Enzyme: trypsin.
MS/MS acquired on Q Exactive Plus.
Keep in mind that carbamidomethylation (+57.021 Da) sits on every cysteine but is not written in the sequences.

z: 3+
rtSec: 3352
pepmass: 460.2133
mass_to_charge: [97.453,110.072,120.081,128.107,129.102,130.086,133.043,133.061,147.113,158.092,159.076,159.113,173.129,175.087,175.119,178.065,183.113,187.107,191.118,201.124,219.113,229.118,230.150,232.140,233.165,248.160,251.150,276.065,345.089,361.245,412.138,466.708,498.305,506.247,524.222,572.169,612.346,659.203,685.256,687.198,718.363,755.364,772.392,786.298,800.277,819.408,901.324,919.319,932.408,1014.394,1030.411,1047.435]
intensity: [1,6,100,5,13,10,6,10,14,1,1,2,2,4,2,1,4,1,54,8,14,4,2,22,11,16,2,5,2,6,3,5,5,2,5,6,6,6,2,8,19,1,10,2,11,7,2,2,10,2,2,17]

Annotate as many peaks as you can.
147.113 [y1 +K], 248.160 [y2 +T], 361.245 [y3 +I], 498.305 [y4 +H], 612.346 [y5 +N], 932.408 [y7 +CC], 466.708 [y7^2+], 1047.435 [y8 +D], 524.222 [y8^2+], 219.113 [b2 +AF], 129.102 [y1-H2O], 130.086 [y1-NH3], 230.150 [y2-H2O], 1030.411 [y8-NH3], 191.118 [a2], 201.124 [internal-ID-CO], 229.118 [internal-ID], 251.150 [internal-HI], 276.065 [internal-DC], 412.138 [internal-CNH], 572.169 [internal-CCNH], 110.072 [Imm-H], 120.081 [Imm-F], 133.043 [Imm-C(cam)]

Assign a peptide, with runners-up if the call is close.
AFIDCCNHITK, 0.99